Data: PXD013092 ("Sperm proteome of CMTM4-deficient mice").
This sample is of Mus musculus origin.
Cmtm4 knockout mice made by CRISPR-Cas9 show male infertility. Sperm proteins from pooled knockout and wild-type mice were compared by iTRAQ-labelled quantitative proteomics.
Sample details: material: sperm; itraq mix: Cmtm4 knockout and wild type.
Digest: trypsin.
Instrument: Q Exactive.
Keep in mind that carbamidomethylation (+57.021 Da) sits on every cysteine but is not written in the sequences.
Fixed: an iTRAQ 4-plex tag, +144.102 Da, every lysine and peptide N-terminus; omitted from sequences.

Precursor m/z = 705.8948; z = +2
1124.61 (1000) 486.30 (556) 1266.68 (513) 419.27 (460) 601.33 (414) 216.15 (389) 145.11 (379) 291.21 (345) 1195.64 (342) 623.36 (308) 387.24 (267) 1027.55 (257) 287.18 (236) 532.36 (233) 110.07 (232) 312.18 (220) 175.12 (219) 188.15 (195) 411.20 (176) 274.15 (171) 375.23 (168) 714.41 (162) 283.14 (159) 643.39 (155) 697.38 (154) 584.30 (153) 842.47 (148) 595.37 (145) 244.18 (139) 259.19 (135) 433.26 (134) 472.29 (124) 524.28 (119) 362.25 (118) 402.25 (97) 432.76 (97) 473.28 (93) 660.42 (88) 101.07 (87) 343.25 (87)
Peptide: AAPGQQLPESLR (confident)
Molecular formula: C58[13C]3H103N18[15N]O19
Theoretical neutral mass: 1409.7749 Da
Precursor mass error: +0.1 ppm
Intensity explained: 52%
Cleavages seen: 8 of 11
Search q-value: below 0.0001
Observed mass: 1409.775 Da
Residues the ladder does not order: G4-Q5, P8-E9, S10-L11
Peak assignments:
* 101.07 = Imm-Q
* 145.11 = cleaved tag
* 175.12 = y1
* 188.15 = a1
* 216.15 = b1
* 259.19 = a2
* 283.14 = int PGQ
* 287.18 = b2
* 375.23 = y3
* 411.20 = int PGQQ
* 524.28 = int PGQQL
* 584.30 = y5-NH3
* 601.33 = y5
* 697.38 = b6
* 714.41 = y6
* 842.47 = y7
* 1027.55 = y9
* 1124.61 = y10
* 1195.64 = y11